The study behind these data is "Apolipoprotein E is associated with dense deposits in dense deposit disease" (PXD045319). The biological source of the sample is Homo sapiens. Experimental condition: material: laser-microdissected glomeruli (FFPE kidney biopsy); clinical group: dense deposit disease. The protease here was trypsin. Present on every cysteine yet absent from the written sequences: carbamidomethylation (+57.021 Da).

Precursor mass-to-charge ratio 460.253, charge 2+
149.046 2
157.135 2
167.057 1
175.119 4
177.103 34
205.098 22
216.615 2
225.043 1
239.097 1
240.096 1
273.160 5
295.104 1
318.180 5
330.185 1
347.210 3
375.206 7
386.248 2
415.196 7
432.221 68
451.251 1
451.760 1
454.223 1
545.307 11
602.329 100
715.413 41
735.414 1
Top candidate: FGAVLDAAR (confidence 0.95)
Formula: C41H66N12O12 | Intensity explained: 63% | Bonds covered: 4 of 8 | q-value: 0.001 | Protein match: Kinesin-like protein KIF12 (KIF12, Q96FN5) | Residues: 66-74 | Measured neutral mass: 918.491 Da | Stretches of unproven order: F1-G2, A3-V4, D6-A8
Peak assignments:
149.046 2 ?
157.135 2 ?
167.057 1 ?
175.119 4 y1
177.103 34 a2
205.098 22 b2
216.615 2 y4++
225.043 1 ?
239.097 1 ?
240.096 1 ?
273.160 5 y5++
295.104 1 ?
318.180 5 ?
330.185 1 ?
347.210 3 a4
375.206 7 b4
386.248 2 ?
415.196 7 y4-NH3
432.221 68 y4
451.251 1 prec-H2O++
451.760 1 ?
454.223 1 ?
545.307 11 y5
602.329 100 ?
715.413 41 y7
735.414 1 ?